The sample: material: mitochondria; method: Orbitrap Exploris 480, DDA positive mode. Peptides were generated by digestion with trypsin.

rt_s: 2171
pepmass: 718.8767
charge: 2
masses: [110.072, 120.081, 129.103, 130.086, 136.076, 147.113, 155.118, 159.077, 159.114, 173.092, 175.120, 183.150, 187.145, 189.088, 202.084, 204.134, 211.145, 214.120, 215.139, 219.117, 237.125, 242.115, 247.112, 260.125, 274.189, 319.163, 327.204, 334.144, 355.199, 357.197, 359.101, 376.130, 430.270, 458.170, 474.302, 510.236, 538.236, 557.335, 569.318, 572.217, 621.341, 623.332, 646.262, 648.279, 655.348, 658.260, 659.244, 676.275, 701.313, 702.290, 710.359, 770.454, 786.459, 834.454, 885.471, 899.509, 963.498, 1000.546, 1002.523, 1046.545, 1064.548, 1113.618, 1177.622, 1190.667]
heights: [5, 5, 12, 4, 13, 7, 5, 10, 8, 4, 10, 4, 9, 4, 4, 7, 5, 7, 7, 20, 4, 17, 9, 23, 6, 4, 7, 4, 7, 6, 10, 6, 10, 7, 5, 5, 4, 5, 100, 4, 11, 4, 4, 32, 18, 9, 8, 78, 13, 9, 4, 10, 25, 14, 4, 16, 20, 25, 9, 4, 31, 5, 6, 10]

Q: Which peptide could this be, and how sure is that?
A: TGTLTENVM[Oxidation]TVVR (confidence 0.99)

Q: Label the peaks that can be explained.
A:
159.08 → b2
175.12 → y1
242.12 → b3-H2O
260.13 → b3
274.19 → y2
355.20 → b4-H2O
474.30 → y4
621.34 → y5
710.36 → prec-NH3++
770.45 → y7-CH4SO
834.45 → y7
963.50 → y8
1000.55 → y9-CH4SO
1046.55 → y9-H2O
1064.55 → y9
1177.62 → y10

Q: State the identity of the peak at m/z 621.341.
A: The ion observed at m/z 621.341 is y5. It represents the last 5 residues (MTVVR), charge 1+.